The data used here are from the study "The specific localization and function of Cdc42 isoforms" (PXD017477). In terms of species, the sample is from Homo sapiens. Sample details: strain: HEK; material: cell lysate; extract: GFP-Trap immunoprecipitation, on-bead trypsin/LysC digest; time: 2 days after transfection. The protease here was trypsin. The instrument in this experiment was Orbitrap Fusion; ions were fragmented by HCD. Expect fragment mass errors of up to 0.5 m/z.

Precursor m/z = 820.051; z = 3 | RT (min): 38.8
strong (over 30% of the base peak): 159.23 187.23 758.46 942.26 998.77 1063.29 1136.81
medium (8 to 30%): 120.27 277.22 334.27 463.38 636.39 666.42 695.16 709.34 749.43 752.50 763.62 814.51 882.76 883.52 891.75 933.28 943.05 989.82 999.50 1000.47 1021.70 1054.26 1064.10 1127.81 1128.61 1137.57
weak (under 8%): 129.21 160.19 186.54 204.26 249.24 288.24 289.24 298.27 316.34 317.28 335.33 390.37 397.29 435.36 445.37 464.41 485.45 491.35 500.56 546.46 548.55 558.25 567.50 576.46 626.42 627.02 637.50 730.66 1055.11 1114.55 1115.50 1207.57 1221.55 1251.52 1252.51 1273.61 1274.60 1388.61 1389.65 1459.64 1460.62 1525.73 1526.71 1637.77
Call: M[Oxidation]TMEKGMSSGEGLPSRSSQVSAGK [80%] / MTM[Oxidation]EKGMSSGEGLPSRSSQVSAGK [5%] / something else [15%]
Positional isomers that this scan does not fully resolve.
Organism: Homo sapiens
Observed mass: 2457.131 Da
Ion assignments (top candidate):
  187.23 y2-NH3
  999.50 b9 or b19++
  1127.81 b22++
  763.62 y8
  882.76 y18++ or b17-H2O++
  891.75 b17++
  752.50 b22+++
  730.66 y15++
  249.24 b2
  204.26 y2
  1273.61 y13
  1274.60 y13 isotope
  1460.62 y15 isotope
  1459.64 y15